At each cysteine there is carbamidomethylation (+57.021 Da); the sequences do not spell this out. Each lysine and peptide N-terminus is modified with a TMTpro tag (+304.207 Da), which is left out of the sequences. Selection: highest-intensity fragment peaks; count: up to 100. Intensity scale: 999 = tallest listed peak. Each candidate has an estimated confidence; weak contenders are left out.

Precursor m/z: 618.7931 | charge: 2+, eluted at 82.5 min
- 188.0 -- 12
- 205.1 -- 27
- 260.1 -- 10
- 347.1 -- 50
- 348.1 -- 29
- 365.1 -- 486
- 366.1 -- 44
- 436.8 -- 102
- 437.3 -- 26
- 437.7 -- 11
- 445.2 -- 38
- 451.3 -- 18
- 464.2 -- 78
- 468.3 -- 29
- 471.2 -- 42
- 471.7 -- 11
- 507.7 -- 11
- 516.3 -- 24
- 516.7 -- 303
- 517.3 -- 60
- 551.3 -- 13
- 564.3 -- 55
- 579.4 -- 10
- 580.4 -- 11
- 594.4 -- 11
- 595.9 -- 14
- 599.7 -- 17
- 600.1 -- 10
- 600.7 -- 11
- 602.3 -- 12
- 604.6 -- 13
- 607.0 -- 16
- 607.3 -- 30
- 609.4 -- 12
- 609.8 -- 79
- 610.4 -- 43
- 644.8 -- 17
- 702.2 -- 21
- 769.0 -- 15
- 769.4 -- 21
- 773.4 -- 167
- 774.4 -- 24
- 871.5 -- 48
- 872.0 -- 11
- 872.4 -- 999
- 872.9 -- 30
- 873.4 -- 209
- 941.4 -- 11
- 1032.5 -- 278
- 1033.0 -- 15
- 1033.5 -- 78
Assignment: YM(+15.99)SAVCW
Match confidence: very strong, 99%
Runners-up: none close
Molecular formula: C49[13C]7H82N10[15N]2O15S2
Monoisotopic mass: 1235.5640 Da
Precursor error: +6.2 ppm
Explained intensity: 64%
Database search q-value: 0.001
Order not fixed by the main ion series: M2-S3
Fragment ions:
* 205.1 = y1
* 347.1 = y2-H2O
* 365.1 = y2
* 366.1 = y2 iso1
* 464.2 = y3
* 468.3 = b1
* 517.3 = y4-H2O
* 609.8 = parent-H2O^2
* 702.2 = b3
* 769.4 = y6
* 773.4 = b4
* 774.4 = b4 iso1
* 872.4 = b5
* 1032.5 = b6

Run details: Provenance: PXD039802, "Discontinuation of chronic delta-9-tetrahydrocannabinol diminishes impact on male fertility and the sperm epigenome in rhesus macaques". Biological source: Macaca mulatta. The sample: run type: fraction series; material: seminal fluid; mixed conditions: pre-THC, moderate THC, heavy THC and post-discontinuation samples plus pooled reference. Cleavage enzyme: trypsin. Spectra were acquired on Orbitrap Fusion. The fragment scans are low resolution (about ±0.5 m/z).